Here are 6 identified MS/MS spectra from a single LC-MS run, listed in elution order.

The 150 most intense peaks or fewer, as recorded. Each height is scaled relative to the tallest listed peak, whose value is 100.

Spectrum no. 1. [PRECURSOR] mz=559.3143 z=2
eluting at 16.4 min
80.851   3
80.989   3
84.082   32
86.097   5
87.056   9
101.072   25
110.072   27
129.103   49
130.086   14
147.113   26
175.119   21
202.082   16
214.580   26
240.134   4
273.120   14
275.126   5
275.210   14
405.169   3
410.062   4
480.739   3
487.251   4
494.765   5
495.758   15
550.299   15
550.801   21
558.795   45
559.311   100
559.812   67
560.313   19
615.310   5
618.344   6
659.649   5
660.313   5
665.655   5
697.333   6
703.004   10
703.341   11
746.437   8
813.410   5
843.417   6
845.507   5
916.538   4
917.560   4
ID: NSAVKDVEKK
Conf.: 0.99
PTMs: none
What each peak is:
mz,ion
84.082,immonium K-NH3
87.056,a1
129.103,y1-H2O
130.086,y1-NH3
147.113,y1
202.082,b2
273.120,b3
275.210,y2
550.299,prec-H2O++
550.801,prec-NH3++
559.311,prec++
559.812,prec++ isotope
560.313,prec++ 2nd isotope
615.310,b6
618.344,y5
746.437,y6
843.417,b8
845.507,y7
916.538,y8

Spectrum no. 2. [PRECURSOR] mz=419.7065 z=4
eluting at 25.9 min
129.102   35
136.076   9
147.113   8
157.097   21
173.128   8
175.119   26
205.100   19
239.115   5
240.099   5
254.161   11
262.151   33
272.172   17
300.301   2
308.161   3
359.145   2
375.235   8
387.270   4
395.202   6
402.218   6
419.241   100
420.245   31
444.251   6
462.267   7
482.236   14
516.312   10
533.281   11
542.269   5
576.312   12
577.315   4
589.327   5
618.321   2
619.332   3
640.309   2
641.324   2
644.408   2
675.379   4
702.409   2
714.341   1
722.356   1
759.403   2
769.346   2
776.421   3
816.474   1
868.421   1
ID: TMDGKETHTVNSLSR
Conf.: 0.99
PTMs: none
What each peak is:
mz,ion
175.119,y1
205.100,a2
262.151,y2
375.235,y3
462.267,y4
576.312,y5
577.315,y5 isotope
675.379,y6
722.356,y13++
759.403,y7-NH3
776.421,y7

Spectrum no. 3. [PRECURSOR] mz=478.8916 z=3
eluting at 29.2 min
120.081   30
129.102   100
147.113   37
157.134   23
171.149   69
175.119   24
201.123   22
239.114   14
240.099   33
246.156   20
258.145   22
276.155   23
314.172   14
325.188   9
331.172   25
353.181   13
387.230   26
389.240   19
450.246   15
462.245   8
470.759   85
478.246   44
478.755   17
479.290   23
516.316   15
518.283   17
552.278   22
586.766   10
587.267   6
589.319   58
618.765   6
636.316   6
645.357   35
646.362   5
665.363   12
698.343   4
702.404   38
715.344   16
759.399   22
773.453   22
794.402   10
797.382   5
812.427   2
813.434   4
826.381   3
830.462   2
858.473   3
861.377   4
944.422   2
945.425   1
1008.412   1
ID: KEEKEEEEQEK
Conf.: 0.90
PTMs: none
What each peak is:
mz,ion
129.102,y1-H2O
147.113,y1
258.145,b2
276.155,y2

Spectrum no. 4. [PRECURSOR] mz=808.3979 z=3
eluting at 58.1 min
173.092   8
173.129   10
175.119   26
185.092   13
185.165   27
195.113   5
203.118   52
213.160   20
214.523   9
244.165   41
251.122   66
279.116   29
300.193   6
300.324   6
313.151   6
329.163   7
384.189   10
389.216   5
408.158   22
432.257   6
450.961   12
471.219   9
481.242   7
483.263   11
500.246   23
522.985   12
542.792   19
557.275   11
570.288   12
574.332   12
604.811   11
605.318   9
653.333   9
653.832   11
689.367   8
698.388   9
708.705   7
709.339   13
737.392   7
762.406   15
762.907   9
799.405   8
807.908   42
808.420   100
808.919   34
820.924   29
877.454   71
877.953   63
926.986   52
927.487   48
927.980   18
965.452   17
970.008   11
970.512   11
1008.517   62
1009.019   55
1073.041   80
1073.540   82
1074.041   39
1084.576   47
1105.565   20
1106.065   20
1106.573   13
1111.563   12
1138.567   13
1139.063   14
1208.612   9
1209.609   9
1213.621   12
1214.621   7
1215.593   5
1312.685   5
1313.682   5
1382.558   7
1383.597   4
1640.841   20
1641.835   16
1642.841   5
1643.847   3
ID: FMEYVTEQWELHRLEKER
Conf.: 0.99
PTMs: none
What each peak is:
mz,ion
175.119,y1
251.122,a2
279.116,b2
408.158,b3
432.257,y3
557.275,int(QWEL)
689.367,y10-H2O++
698.388,y10++
762.406,y11++
762.907,y11++ isotope
877.454,y13++
877.953,y13++ isotope
926.986,y14++
927.487,y14++ isotope
1008.517,y15++
1009.019,y15++ isotope
1073.041,y16++
1073.540,y16++ isotope
1074.041,y16++ 2nd isotope
1138.567,y17++
1139.063,y17++ isotope

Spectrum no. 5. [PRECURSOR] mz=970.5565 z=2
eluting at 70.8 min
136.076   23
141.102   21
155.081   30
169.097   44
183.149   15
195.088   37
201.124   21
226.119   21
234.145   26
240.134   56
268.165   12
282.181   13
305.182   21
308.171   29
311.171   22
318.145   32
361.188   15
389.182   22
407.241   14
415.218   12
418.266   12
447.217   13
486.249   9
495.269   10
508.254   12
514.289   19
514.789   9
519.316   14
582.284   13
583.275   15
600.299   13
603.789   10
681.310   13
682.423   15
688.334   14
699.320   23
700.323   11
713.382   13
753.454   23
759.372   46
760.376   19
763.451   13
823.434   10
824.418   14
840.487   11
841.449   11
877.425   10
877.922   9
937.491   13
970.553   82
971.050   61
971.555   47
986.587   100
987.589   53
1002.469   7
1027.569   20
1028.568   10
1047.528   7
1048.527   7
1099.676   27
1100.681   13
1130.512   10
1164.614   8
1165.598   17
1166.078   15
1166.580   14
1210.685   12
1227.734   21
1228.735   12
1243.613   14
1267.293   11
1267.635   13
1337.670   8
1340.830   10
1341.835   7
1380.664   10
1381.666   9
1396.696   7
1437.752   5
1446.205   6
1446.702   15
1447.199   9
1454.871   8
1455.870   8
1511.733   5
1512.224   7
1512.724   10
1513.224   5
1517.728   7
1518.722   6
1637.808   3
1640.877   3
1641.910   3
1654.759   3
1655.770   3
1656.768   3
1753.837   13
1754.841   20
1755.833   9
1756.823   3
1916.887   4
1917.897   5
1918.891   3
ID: LSVDANLQIPKELTLASK
Conf.: 0.99
PTMs: none
What each peak is:
mz,ion
201.124,b2
234.145,y2
282.181,b3-H2O
305.182,y3
415.218,b4
418.266,y4
519.316,y5
582.284,b6-H2O
583.275,b6-NH3
600.299,b6
713.382,b7
763.451,y14++
823.434,b8-H2O
824.418,b8-NH3
841.449,b8
937.491,b9-NH3
970.553,prec++
971.050,prec++ isotope
971.555,prec++ 2nd isotope
986.587,y9
987.589,y9 isotope
1099.676,y10
1100.681,y10 isotope
1227.734,y11
1228.735,y11 isotope
1340.830,y12
1341.835,y12 isotope
1454.871,y13
1455.870,y13 isotope

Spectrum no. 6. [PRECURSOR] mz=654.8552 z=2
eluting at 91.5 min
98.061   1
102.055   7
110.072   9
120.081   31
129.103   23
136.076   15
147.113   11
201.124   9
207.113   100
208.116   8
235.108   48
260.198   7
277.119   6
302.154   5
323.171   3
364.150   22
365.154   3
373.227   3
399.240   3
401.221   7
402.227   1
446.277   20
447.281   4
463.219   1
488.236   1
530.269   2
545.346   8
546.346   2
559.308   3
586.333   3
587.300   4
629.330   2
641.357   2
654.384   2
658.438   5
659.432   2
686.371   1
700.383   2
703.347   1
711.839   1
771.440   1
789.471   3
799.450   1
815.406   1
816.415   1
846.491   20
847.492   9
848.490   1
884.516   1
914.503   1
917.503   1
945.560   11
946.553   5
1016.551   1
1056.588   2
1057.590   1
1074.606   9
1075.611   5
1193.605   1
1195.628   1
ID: SFEVGMLVWLK
Conf.: 0.99
PTMs: none
What each peak is:
mz,ion
102.055,immonium E
120.081,immonium F
129.103,y1-H2O
147.113,y1
207.113,a2
208.116,a2 isotope
235.108,b2
260.198,y2
277.119,int(FE)
302.154,int(GML)
364.150,b3
365.154,b3 isotope
399.240,int(LVW)
401.221,int(VGML)
402.227,int(VGML) isotope
446.277,y3
447.281,y3 isotope
463.219,b4
545.346,y4
546.346,y4 isotope
789.471,y6
846.491,y7
847.492,y7 isotope
848.490,y7 2nd isotope
945.560,y8
1056.588,y9-H2O
1057.590,y9-H2O isotope
1074.606,y9
1075.611,y9 isotope

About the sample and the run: The biological source of the sample is Mus musculus. Enzyme used for proteolysis: trypsin. The spectra come from Q Exactive HF-X, and fragmentation was by HCD.